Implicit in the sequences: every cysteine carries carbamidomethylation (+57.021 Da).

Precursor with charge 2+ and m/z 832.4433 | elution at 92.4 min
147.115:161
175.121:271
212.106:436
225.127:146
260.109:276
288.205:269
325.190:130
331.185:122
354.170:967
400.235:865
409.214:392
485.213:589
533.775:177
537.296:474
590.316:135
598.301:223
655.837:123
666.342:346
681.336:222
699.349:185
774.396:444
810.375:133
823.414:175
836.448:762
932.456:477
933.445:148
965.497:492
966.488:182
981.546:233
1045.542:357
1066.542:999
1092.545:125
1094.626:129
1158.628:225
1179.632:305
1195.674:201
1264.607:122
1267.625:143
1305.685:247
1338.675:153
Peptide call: MGAVFLLSQEAGGDLR
Est. probability: 90%
Elemental formula: C72H118N20O23S; Calculated mass: 1662.8399 Da; Precursor error: +19.3 ppm; Cleavages seen: 6 of 15; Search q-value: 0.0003; Protein's organism: Homo sapiens; Precursor neutral mass: 1662.872 Da
Ions assigned: 175.121 [y1]; 260.109 [b3]; 288.205 [y2]; 699.349 [y7-H2O]; 932.456 [y9]; 1045.542 [y10]; 1158.628 [y11]

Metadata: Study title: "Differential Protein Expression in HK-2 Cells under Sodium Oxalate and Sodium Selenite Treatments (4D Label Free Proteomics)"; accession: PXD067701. Sample organism: Homo sapiens. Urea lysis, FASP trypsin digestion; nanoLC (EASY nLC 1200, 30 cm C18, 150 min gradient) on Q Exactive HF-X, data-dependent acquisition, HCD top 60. Recorded for this sample: strain: HK-2; material: cells; treatment: sodium oxalate. The digest was prepared with trypsin. The peptide ions were fragmented by HCD.